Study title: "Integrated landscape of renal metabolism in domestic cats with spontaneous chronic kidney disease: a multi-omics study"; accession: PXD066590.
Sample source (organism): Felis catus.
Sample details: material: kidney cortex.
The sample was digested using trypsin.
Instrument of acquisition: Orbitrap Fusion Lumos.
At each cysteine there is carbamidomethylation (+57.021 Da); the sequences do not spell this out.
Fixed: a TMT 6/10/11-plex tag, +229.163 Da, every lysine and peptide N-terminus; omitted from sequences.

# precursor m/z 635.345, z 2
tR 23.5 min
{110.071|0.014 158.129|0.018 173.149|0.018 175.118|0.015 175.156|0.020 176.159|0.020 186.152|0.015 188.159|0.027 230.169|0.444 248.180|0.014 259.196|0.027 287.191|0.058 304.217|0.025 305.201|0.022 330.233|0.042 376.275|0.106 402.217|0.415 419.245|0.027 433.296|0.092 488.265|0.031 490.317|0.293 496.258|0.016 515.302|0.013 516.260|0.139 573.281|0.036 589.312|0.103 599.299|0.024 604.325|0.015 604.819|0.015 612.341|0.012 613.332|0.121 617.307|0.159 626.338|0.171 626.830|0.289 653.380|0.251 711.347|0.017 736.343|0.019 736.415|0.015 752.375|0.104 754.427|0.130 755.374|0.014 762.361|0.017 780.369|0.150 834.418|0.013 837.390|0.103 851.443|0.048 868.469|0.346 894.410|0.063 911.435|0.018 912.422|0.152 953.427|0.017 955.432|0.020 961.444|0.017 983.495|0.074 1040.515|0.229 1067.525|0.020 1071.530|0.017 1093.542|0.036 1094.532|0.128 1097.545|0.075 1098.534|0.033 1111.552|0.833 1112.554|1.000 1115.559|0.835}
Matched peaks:
230.169: intact tag
259.196: a1+
287.191: b1+
376.275: y1+
402.217: b2+
433.296: y2+
488.265: a3+
490.317: y3+
516.260: b3+
589.312: a4+
599.299: b4-H2O+
617.307: b4+
626.338: parent-H2O++
626.830: parent-NH3++
653.380: y4+
736.415: y5-H2O+
752.375: a5+
754.427: y5+
762.361: b5-H2O+
780.369: b5+
837.390: b6+
851.443: y6-NH3+
868.469: y6+
894.410: b7+
983.495: y7+
What it could be:
1. GDNTYGGK	secure
Share of listed intensity explained: 48% | Cleavages seen: 7 of 7 | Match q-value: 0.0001 | Taxon: Felis catus